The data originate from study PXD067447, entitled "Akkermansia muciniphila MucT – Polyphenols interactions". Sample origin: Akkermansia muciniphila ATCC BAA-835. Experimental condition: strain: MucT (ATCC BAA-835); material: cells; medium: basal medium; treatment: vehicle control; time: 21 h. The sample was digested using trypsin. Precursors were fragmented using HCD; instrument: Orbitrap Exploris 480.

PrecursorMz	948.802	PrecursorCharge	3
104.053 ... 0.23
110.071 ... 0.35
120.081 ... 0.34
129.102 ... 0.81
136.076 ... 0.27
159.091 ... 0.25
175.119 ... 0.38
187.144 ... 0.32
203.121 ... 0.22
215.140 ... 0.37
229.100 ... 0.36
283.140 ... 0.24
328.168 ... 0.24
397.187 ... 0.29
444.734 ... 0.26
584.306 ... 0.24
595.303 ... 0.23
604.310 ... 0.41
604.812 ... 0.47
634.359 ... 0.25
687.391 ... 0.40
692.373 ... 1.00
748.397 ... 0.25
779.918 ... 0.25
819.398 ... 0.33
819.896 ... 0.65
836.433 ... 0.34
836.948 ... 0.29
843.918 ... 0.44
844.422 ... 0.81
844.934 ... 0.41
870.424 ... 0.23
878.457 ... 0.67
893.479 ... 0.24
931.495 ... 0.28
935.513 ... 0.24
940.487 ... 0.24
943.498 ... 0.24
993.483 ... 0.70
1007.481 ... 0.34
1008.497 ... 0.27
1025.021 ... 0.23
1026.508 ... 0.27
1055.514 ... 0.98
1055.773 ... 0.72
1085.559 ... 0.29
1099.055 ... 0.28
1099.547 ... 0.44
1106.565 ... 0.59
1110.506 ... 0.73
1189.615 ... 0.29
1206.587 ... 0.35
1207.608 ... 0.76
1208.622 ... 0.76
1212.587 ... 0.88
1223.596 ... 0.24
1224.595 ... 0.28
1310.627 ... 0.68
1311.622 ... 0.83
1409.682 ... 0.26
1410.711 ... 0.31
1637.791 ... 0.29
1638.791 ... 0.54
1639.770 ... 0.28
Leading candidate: KGSYVVNC[Propionamide]AITPMVSLCEWPYEKR
Conf.: 75%
Neutral mass: 2843.384 Da
Annotated peaks: y1 175.119; y5 692.373; y6 878.457; y7 1007.481; y8 1110.506; y9 1223.596; y10 1310.627; y11 1409.682; y13 1637.791; y13²⁺ 819.398; b6 634.359; b7 748.397; b9 993.483; b10 1106.565; b11 1207.608; b11²⁺ 604.310; b11-H2O 1189.615; b11-H2O²⁺ 595.303; int(PMV) 328.168; Imm-M 104.053; Imm-Y 136.076; Imm-W 159.091; b11²⁺ M+1 604.812; y13²⁺ M+1 819.896; b11 M+1 1208.622; y9 M+1 1224.595; y10 M+1 1311.622; y13 M+1 1638.791